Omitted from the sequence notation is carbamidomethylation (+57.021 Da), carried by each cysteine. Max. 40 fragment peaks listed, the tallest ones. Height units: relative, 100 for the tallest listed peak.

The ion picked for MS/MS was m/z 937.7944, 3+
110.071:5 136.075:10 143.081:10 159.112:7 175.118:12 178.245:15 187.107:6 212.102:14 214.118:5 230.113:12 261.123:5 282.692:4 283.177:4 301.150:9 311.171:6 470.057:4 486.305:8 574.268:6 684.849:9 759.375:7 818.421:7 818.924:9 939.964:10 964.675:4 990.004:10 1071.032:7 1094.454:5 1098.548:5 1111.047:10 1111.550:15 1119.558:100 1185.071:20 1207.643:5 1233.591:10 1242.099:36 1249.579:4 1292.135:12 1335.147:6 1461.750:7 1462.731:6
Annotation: 175.12 y1 +R, 486.31 y4 +PTI, 818.42 y14(2+), 939.96 y16(2+) +NE, 1071.03 y18(2+) +YV, 1119.56 y19(2+) +P, 1185.07 y20(2+) +M, 1242.10 y21(2+) +N, 1335.15 y23(2+) +SV, 143.08 b2 +AA, 230.11 b3 +S, 574.27 b6 +VNM, 1111.05 y19-17(2+), 1233.59 y21-17(2+), 212.10 b3-18, 311.17 b4-18, 159.11 internal SV-28, 187.11 internal SV, 214.12 internal VN, 261.12 internal PY, 301.15 internal SVN, 759.38 internal PYVNER, 136.08 immonium Y, 818.92 y14(2+) isotope, 1111.55 y19-17(2+) isotope
Best candidate: AASVNMPYVNERWAGGM(ox)LTNFPTIR [0.90]
Chemical formula: C124H191N35O36S2
Monoisotopic mass: 2810.3632 Da
Cleavages seen: 10 of 24
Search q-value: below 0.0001
Taxon: Prevotella intermedia
Residues the ladder does not order: Y8-V9, N10-E11, R12-F21, P22-I24

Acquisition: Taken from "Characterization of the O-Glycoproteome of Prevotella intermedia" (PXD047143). The sample was prepared from Prevotella intermedia ATCC 25611 = DSM 20706. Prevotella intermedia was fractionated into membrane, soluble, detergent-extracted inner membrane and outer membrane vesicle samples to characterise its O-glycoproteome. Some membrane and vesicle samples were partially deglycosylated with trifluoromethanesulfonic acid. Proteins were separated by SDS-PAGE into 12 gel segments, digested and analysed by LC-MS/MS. Proteolytic enzyme: trypsin. Instrument: Orbitrap Fusion Lumos.